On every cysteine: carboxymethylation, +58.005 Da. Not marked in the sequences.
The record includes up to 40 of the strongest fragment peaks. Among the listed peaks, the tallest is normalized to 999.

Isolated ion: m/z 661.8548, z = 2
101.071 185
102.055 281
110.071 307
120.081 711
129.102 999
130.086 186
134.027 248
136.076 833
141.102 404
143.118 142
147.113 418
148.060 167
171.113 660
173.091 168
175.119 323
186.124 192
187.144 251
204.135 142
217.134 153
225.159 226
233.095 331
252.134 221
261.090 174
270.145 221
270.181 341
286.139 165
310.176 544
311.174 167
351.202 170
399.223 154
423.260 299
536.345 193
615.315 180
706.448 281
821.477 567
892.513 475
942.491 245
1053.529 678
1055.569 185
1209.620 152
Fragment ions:
| m/z | ion |
|---|---|
| 147.113 | y1 +K |
| 310.176 | y2 +Y |
| 423.260 | y3 +I |
| 536.345 | y4 +L |
| 706.448 | y6 +GL |
| 821.477 | y7 +N[Deamidated] |
| 892.513 | y8 +A |
| 1053.529 | y9 +C |
| 1209.620 | y11 +GV |
| 171.113 | b2 +LG |
| 270.181 | b3 +V |
| 129.102 | y1-H2O |
| 130.086 | y1-NH3 |
| 143.118 | a2 |
| 233.095 | int VC-CO |
| 261.090 | int VC |
| 286.139 | int N[Deamidated]GL |
| 399.223 | int N[Deamidated]GLL |
| 136.076 | Y immonium |
Best hit: LGVCAN[Deamidated]GLLIYK, high
Modifications: deamidation on N6 | Chemical formula: C60H99N13O18S | Precursor mass error: -0.1 ppm | Observed mass: 1321.695 Da

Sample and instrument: The study's record names Callithrix jacchus and Mus musculus. Cleavage enzyme: trypsin. Acquisition: HCD on Q Exactive HF-X.